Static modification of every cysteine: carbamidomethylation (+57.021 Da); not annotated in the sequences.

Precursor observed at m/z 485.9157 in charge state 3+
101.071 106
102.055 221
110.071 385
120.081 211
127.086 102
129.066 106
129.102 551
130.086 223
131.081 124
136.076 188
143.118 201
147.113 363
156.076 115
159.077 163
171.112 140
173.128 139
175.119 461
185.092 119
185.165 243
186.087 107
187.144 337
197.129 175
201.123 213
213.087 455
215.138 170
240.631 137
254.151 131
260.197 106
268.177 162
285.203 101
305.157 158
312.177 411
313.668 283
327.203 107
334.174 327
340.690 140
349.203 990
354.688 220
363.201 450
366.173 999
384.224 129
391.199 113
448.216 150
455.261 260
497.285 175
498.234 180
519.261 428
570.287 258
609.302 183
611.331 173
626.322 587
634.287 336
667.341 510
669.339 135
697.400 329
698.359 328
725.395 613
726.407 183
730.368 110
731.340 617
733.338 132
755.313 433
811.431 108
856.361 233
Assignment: KRPDEVPDAGPM[Oxidation]K (very high)
Mods: oxidation on M12
Chemical formula: C61H102N18O21S
Calculated monoisotopic mass: 1454.7188 Da
Explained intensity: 53%
Backbone bonds with an ion: 8 of 12
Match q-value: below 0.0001
Measured neutral mass: 1454.725 Da
Residues the ladder does not order: K1-R2, P3-D4, A9-G10, P11-M12
Matched peaks: Imm-E = 102.055, y1-H2O = 129.102, y1-NH3 = 130.086, y1 = 147.113, b4-NH3++ = 240.631, b2-NH3 = 268.177, b2 = 285.203, b5-NH3++ = 305.157, b5++ = 313.668, y3-CH4SO = 327.203, y7-CH4SO++ = 334.174, b6-NH3++ = 354.688, b6++ = 363.201, y7++ = 366.173, y4-CH4SO = 384.224, y3 = 391.199, y5-CH4SO = 455.261, b4 = 497.285, int. RPDE = 498.234, y5 = 519.261, y6-CH4SO = 570.287, b5-NH3 = 609.302, b5 = 626.322, y6 = 634.287, y7-CH4SO = 667.341, a6 = 697.400, b6 = 725.395, y7 = 731.340

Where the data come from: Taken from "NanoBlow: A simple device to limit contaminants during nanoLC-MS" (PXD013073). Material from Mus musculus was analysed. enzyme=trypsin. Measured on Q Exactive (HCD).